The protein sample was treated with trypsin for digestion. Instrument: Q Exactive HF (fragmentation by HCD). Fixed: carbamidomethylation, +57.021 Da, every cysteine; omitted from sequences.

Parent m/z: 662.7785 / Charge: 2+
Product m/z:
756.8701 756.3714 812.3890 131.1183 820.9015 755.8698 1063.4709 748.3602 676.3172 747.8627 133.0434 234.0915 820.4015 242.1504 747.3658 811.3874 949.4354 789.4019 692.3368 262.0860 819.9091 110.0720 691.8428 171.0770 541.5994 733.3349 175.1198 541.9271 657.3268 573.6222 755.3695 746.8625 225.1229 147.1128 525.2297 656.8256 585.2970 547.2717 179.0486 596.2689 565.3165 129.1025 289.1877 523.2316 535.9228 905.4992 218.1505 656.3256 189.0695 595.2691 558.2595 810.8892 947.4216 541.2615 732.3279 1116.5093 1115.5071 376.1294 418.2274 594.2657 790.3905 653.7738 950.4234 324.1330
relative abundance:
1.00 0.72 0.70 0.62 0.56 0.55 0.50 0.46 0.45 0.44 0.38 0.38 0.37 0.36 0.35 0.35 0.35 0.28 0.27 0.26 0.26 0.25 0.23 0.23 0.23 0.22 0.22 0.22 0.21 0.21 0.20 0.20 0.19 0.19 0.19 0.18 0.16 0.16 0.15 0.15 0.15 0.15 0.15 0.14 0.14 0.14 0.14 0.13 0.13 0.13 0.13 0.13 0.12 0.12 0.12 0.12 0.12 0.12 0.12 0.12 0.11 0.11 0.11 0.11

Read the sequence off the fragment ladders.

Neutral mass 1323.542 Da (precursor m/z 662.7785, 2+).

Start at 19.018 (water plus a proton) and follow the y series from the C-terminus:
y1 147.1128: +128.0950 = K
y2 218.1505: +71.0377 = A
y3 289.1877: +71.0372 = A
y4 418.2274: +129.0397 = E
y5 547.2717: +129.0443 = E
y6 676.3172: +129.0455 = E
y7 789.4019: +113.0847 = L/I
y8 949.4354: +160.0335 = C(+57.02)
y9 1063.4709: +114.0355 = N
From the end of the y ladder to the whole peptide (MH+): 261.08 = perhaps C(+57.02) + T, or M(+15.99) + N (order unknown)

For the b series, read from the N-terminus and start from a proton (1.007):
b2 262.0860: +261.0787 = perhaps C(+57.02) + T, or M(+15.99) + N (order unknown)
b3 376.1294: +114.0434 = N

Putting the steps together: [261.0787]NCLEEEAAK. This is not a full sequence. L = Leu or Ile.

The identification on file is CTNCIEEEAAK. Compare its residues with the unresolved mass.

Gap 261.0787 -> C(cam)T (261.078)
Whole peptide: calculated 1323.544 Da, measured 1323.542.

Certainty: 99%
Fragment assignments:
129.1025: y1-H2O
133.0434: a1
147.1128: y1
218.1505: y2
234.0915: a2
262.0860: b2
289.1877: y3
376.1294: b3
418.2274: y4
523.2316: y9-H2O^2+
547.2717: y5
653.7738: prec-H2O^2+
676.3172: y6
789.4019: y7
949.4354: y8
1063.4709: y9